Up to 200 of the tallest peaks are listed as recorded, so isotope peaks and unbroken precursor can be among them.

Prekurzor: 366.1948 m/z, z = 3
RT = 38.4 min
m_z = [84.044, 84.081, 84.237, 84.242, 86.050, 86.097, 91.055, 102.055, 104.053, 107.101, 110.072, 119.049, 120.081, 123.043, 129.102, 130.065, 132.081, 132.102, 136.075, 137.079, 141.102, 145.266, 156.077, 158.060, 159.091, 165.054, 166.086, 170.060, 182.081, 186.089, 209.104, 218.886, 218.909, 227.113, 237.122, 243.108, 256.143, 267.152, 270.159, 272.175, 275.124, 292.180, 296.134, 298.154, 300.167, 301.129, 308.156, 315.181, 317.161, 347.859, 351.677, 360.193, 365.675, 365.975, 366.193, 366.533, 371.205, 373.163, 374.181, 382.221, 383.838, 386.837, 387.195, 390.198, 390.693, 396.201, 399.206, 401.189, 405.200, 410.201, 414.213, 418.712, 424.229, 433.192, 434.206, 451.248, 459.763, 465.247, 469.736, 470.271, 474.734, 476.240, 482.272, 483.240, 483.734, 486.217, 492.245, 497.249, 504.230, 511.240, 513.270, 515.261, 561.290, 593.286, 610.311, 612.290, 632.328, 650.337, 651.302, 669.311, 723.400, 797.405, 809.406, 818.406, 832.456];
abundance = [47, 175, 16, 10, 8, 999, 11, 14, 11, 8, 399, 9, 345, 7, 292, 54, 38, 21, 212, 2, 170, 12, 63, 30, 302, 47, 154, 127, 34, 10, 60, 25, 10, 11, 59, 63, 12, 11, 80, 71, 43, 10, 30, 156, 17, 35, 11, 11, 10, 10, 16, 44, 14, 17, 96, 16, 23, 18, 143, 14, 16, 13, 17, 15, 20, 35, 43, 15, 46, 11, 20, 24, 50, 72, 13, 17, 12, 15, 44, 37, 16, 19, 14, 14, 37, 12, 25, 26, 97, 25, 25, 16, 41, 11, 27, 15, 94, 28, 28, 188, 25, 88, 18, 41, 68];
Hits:
1. LWKGTHHAF | 99%
Mods: none
Explained intensity: 57%
Taxon: Homo sapiens
Observed mass: 1095.563 Da
Residues the ladder does not order: none
Peak labels:
84.08 → Imm-K-NH3
86.10 → Imm-L/I
110.07 → Imm-H
120.08 → Imm-F
159.09 → Imm-W
166.09 → y1
209.10 → int HA
237.12 → y2
272.18 → a2
275.12 → int HH
296.13 → int GTH
300.17 → b2
315.18 → int WK
360.19 → precursor-H2O+++
366.19 → precursor+++
374.18 → y3
390.20 → y7-H2O++
390.69 → y7-NH3++
399.21 → y7++
424.23 → int KGTH
433.19 → int GTHH
483.24 → y8-H2O++
483.73 → y8-NH3++
492.25 → y8++
511.24 → y4
612.29 → y5
651.30 → y6-H2O
669.31 → y6
723.40 → b6
797.41 → y7

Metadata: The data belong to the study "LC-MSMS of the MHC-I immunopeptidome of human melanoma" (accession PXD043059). The sample was prepared from Homo sapiens. Conditions of this sample: extract: MHC class I immunoprecipitated peptides. No protease was used to prepare these peptides. Run on orbitrap.